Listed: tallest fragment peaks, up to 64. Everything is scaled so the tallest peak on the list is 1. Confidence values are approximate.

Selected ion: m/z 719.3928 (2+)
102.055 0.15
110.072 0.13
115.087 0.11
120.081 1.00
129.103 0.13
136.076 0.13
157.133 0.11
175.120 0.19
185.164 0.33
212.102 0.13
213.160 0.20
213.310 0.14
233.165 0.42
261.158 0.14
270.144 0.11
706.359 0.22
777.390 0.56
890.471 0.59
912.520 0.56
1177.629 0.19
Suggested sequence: FLSTVLAGLMTER 0.90
Modified residues: none; Theoretical neutral mass: 1436.7697 Da; Mass error: +0.9 ppm; Backbone bonds with an ion: 5 of 12; Observed mass: 1436.771 Da; Order taken from the database: F1-L2, S3-V5, G8-E12
Peak identities: E immonium (102.06), F immonium (120.08), y1+ (175.12), int. VL-CO (185.16), int. VL (213.16), a2+ (233.17), b2+ (261.16), y6+ (706.36), y7+ (777.39), y8+ (890.47), y11+ (1177.63)

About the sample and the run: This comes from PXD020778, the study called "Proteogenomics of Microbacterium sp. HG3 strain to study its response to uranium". The sample originates from Microbacterium sp. Sample conditions: strain: HG3. Enzyme used for proteolysis: trypsin. Recorded on Q Exactive HF.